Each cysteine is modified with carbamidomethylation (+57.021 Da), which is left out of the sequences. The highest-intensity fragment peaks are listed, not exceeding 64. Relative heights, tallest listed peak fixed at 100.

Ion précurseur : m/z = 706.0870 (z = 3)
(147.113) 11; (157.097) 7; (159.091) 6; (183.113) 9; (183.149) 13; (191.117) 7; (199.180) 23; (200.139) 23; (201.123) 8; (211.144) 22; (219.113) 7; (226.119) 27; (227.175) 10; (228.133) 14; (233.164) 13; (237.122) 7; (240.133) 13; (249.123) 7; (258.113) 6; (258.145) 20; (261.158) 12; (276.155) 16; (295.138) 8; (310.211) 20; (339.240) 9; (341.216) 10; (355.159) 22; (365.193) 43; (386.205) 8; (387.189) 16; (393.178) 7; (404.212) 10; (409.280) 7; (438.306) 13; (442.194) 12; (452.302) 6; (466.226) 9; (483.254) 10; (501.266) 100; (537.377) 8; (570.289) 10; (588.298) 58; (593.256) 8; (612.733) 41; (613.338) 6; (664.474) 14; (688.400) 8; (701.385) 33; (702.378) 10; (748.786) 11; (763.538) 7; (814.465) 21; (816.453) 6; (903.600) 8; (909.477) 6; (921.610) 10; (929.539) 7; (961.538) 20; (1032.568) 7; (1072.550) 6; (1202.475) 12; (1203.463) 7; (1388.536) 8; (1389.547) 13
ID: LIKPLVVGTYAFLLSPQEK
How sure: confident, 99%
Modified residues: none
Formula: C102H166N22O26
Monoisotopic mass: 2115.2344 Da
Matched intensity: 67%
Cleavages seen: 13 of 18
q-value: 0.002
Protein's organism: Plasmodium falciparum
Precursor neutral mass: 2115.239 Da
Order taken from the database: K3-V6, G8-T9
Ion assignments:
* 501.266 = y4+
* 588.298 = y5+
* 701.385 = y6+
* 226.119 = PQ internal
* 199.180 = a2+
* 355.159 = PQE internal
* 211.144 = PL internal
* 814.465 = y7+
* 310.211 = PLV internal
* 961.538 = y8+
* 258.145 = y2-H2O+
* 276.155 = y2+
* 387.189 = y3-NH3+
* 664.474 = b6+
* 233.164 = FL-CO internal
* 183.149 = PL-CO internal
* 438.306 = KPLV internal
* 261.158 = FL internal
* 442.194 = SPQE internal
* 147.113 = y1+
* 483.254 = y4-H2O+
* 404.212 = y3+
* 227.175 = b2+
* 570.289 = y5-H2O+
* 921.610 = b9+
* 339.240 = IKP internal
* 183.113 = LS-H2O internal
* 201.123 = LS internal
* 386.205 = y3-H2O+
* 903.600 = b9-H2O+
* 409.280 = PLVV internal
* 763.538 = b7+
* 1032.568 = y9+
* 157.097 = VG internal
* 393.178 = GTYA internal
* 191.117 = AF-CO internal
* 219.113 = AF internal
* 452.302 = b9-H2O++

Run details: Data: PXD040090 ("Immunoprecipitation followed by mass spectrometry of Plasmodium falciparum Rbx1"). Origin (species): Plasmodium falciparum 3D7. Recorded for this sample: genotype: episomal PfRbx1-myc expression; treatment: Myc-Trap immunoprecipitation; extract: anti-Myc immunoprecipitate eluate. Digested with trypsin. Instrument and fragmentation method: Q Exactive HF, HCD.